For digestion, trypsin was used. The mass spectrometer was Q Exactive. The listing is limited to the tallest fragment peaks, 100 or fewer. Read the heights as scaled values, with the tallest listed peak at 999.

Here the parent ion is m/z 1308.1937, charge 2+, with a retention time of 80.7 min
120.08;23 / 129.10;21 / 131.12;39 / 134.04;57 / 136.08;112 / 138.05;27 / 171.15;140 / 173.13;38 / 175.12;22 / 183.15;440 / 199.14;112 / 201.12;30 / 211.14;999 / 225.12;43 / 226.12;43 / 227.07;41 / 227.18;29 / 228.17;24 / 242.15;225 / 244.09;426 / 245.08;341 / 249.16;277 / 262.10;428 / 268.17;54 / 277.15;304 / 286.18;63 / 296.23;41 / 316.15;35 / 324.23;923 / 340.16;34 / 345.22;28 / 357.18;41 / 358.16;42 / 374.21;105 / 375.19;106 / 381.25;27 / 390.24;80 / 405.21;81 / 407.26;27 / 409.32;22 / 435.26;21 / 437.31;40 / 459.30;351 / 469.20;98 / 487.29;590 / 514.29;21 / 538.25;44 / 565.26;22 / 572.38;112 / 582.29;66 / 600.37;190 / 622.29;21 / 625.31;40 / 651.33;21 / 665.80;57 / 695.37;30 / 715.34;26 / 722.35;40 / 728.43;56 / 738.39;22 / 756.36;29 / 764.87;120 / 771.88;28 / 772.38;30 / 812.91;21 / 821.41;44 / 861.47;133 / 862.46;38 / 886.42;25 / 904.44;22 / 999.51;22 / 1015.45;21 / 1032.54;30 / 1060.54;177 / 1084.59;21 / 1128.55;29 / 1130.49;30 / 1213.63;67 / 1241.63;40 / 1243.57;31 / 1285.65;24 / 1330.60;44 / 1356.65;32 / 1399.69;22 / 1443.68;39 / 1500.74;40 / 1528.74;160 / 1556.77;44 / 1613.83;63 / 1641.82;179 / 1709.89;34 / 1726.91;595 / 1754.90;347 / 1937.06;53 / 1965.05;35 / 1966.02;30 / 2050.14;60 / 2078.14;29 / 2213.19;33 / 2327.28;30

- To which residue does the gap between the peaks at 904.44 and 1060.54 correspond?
  The separation is 156.10, consistent with arginine (R) at residue mass 156.10.

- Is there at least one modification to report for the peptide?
  None to report.

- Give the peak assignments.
  y1 = 134.04, y2 = 262.10, y3 = 375.19, y4 = 538.25, y5 = 651.33, y7 = 861.47, b2 = 199.14, b3 = 286.18, b5 = 514.29, b8 = 904.44, b9 = 1060.54, b11 = 1285.65, b12 = 1399.69, b13 = 1528.74, b13(2+) = 764.87, b14 = 1641.82, b14(2+) = 821.41, b15 = 1754.90, b17 = 1965.05, b18 = 2078.14, y2-H2O = 244.09, y2-NH3 = 245.08, y3-H2O = 357.18, y3-NH3 = 358.16, b3-H2O = 268.17, b4-H2O = 381.25, b13-NH3(2+) = 756.36, b14-NH3(2+) = 812.91, a2 = 171.15, a9 = 1032.54, a13 = 1500.74, a14 = 1613.83, a15 = 1726.91, a17 = 1937.06, a18 = 2050.14, internal-SLD = 316.15, internal-LIP = 324.23, internal-PQN = 340.16, internal-LLY = 390.24, internal-YIQ = 405.21, internal-LIPL = 437.31, internal-PQNE = 469.20, internal-PLLY = 487.29, internal-PQNEL = 582.29, internal-PLLYI = 600.37, internal-PQNELI = 695.37, internal-PLLYIQ = 728.43, immonium F = 120.08, immonium Y = 136.08

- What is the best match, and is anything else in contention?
  VVSLDENFRPQNELIPLLYIQD
Probability: 0.99
Other candidates: -

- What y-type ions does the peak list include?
  y1, y2, y3, y4, y5 and y7.

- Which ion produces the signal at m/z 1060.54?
  m/z: 1060.54 | Ion: b9 | Description: the first 9 residues (VVSLDENFR), charge 1+

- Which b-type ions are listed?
  b2, b3, b5, b8, b9, b11, b12, b13, b14, b15, b17 and b18.